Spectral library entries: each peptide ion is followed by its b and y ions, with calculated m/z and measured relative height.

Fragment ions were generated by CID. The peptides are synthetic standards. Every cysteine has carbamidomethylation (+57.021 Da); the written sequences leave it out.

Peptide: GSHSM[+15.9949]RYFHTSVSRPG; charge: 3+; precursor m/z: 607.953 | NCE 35
173.092  4 (y2)
185.079  1 (b4^2+)
258.150  2 (y5^2+)
282.120  4 (b3)
301.666  1 (y6^2+)
329.193  4 (y3)
352.190  1 (y7^2+)
369.152  5 (b4)
416.225  11 (y4)
418.179  7 (b7^2+)
420.720  7 (y8^2+)
491.714  13 (b8^2+)
494.254  6 (y9^2+)
515.294  19 (y5)
516.187  9 (b5)
560.243  91 (b9^2+)
575.786  39 (y10^2+)
602.326  100 (y6)
610.767  1 (b10^2+)
653.836  5 (y11^2+)
654.283  11 (b11^2+)
672.288  5 (b6)
703.373  56 (y7)
727.354  6 (y12^2+)
747.333  5 (b13^2+)
770.870  35 (y13^2+)
825.384  9 (b14^2+)
835.352  2 (b7)
839.399  3 (y14^2+)
840.432  15 (y8)
982.420  13 (b8)
987.501  8 (y9)
1119.479  1 (b9)
1150.564  1 (y10)

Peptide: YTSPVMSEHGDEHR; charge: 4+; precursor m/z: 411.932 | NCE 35
156.593  1 (y2^2+)
175.119  1 (y1)
205.094  1 (y5^3+)
221.114  6 (y3^2+)
250.781  1 (y6^3+)
265.118  14 (b2)
307.138  1 (y5^2+)
312.178  1 (y2)
322.806  3 (y8^3+)
352.150  1 (b3)
366.486  14 (y9^3+)
375.668  2 (y6^2+)
431.860  39 (y11^3+)
440.189  2 (y7^2+)
441.220  1 (y3)
449.203  8 (b4)
460.870  100 (y12^3+)
483.705  37 (y8^2+)
490.870  1 (b13^3+)
494.553  2 (y13^3+)
516.726  1 (b9^2+)
548.271  10 (b5)
549.225  69 (y9^2+)
556.247  1 (y4)
598.759  7 (y10^2+)
602.751  7 (b11^2+)
613.269  1 (y5)
647.286  8 (y11^2+)
667.272  1 (b12^2+)
679.312  1 (b6)
690.802  1 (y12^2+)
750.328  1 (y6)
895.387  1 (b8)
966.402  1 (y8)

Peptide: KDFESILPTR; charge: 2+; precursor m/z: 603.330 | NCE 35
175.119  3 (y1)
244.129  13 (b2)
276.167  2 (y2)
300.197  1 (y5^2+)
304.140  1 (b5^2+)
343.713  1 (y6^2+)
373.219  74 (y3)
391.198  9 (b3)
408.235  1 (y7^2+)
417.224  1 (b7^2+)
465.750  1 (b8^2+)
481.769  1 (y8^2+)
486.303  59 (y4)
516.274  1 (b9^2+)
520.240  12 (b4)
539.282  1 (y9^2+)
599.388  5 (y5)
607.272  1 (b5)
686.420  87 (y6)
720.356  18 (b6)
815.462  49 (y7)
833.440  36 (b7)
930.493  1 (b8)
962.531  68 (y8)
1031.541  5 (b9)
1077.557  100 (y9)

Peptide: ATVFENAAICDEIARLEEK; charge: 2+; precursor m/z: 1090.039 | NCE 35
405.198  5 (y3)
419.229  2 (b4)
518.282  12 (y4)
548.271  3 (b5)
631.806  2 (y10^2+)
662.314  4 (b6)
674.383  23 (y5)
688.348  9 (y11^2+)
723.867  5 (y12^2+)
733.352  11 (b7)
745.420  38 (y6)
759.385  11 (y13^2+)
804.389  12 (b8)
831.401  1 (b15^2+)
858.504  32 (y7)
880.928  9 (y15^2+)
917.473  11 (b9)
952.465  3 (b17^2+)
954.462  58 (y16^2+)
987.547  100 (y8)
1054.520  7 (y18^2+)
1077.503  2 (b10)
1102.574  20 (y9)
1192.530  8 (b11)
1262.604  99 (y10)
1321.573  5 (b12)
1375.689  64 (y11)
1434.657  2 (b13)
1446.726  68 (y12)
1505.694  4 (b14)
1517.763  28 (y13)
1631.806  23 (y14)
1661.795  11 (b15)
1760.848  9 (y15)
1774.879  11 (b16)
1903.922  23 (b17)
1907.917  3 (y16)

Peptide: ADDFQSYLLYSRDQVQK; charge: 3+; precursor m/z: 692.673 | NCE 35
275.171  1 (y2)
302.098  10 (b3)
374.240  1 (y3)
387.217  1 (y6^2+)
430.733  10 (y7^2+)
449.167  6 (b4)
502.298  1 (y4)
512.265  12 (y8^2+)
568.807  6 (y9^2+)
577.225  7 (b5)
617.325  1 (y5)
625.349  12 (y10^2+)
664.257  3 (b6)
706.880  17 (y11^2+)
773.426  1 (y6)
787.860  1 (b13^2+)
814.426  100 (y13^2+)
827.321  1 (b7)
860.458  1 (y7)
901.423  1 (b15^2+)
940.405  1 (b8)
965.453  2 (b16^2+)
1023.522  1 (y8)
1053.489  2 (b9)
1136.606  1 (y9)
1216.552  1 (b10)
1249.690  1 (y10)

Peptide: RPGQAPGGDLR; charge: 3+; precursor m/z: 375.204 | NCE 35
156.095  1 (b3^2+)
175.119  1 (y1)
202.119  1 (y3^2+)
220.124  2 (b4^2+)
230.629  1 (y4^2+)
254.161  5 (b2)
255.643  24 (b5^2+)
259.140  1 (y5^2+)
288.203  5 (y2)
304.169  10 (b6^2+)
307.666  100 (y6^2+)
311.183  1 (b3)
332.680  3 (b7^2+)
343.185  7 (y7^2+)
361.191  1 (b8^2+)
403.230  1 (y3)
407.214  1 (y8^2+)
418.704  4 (b9^2+)
439.241  9 (b4)
460.251  2 (y4)
475.246  1 (b10^2+)
484.251  1 (y10^2+)
510.278  40 (b5)
517.273  8 (y5)
607.331  1 (b6)
614.326  21 (y6)
664.353  1 (b7)
685.363  1 (y7)

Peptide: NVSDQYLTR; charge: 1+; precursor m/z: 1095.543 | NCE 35
389.251  1 (y3)
416.178  1 (b4)
544.236  1 (b5)
552.314  3 (y4)
680.373  100 (y5)
707.299  4 (b6)
795.400  3 (y6)
820.384  2 (b7)
882.432  2 (y7)
921.431  1 (b8)
981.500  2 (y8)

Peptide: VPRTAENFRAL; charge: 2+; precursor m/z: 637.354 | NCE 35
197.128  1 (b2)
203.139  3 (y2)
263.161  1 (b5^2+)
353.230  9 (b3)
359.240  5 (y3)
375.201  1 (y6^2+)
384.704  4 (b7^2+)
410.719  4 (y7^2+)
454.277  5 (b4)
458.238  3 (b8^2+)
461.243  2 (y8^2+)
506.309  49 (y4)
525.314  8 (b5)
536.288  100 (b9^2+)
539.294  45 (y9^2+)
571.807  89 (b10^2+)
587.820  29 (y10^2+)
620.352  77 (y5)
654.357  35 (b6)
749.394  8 (y6)
768.400  20 (b7)
820.431  16 (y7)
915.468  16 (b8)
921.479  51 (y8)
1071.569  1 (b9)
1077.580  1 (y9)
1142.607  1 (b10)
1174.633  1 (y10)

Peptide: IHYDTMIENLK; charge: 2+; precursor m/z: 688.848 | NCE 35
251.150  25 (b2)
260.197  1 (y2)
308.687  1 (y5^2+)
315.648  1 (b5^2+)
374.207  3 (y6^2+)
374.240  3 (y3)
381.168  1 (b6^2+)
414.214  13 (b3)
482.244  1 (y8^2+)
502.231  1 (b8^2+)
503.282  6 (y4)
529.241  5 (b4)
615.795  1 (b10^2+)
616.366  5 (y5)
630.288  2 (b5)
632.306  47 (y10^2+)
747.407  4 (y6)
761.329  5 (b6)
848.455  9 (y7)
874.413  6 (b7)
963.482  21 (y8)
1003.455  5 (b8)
1117.498  4 (b9)
1126.545  100 (y9)
1230.582  3 (b10)
1263.604  1 (y10)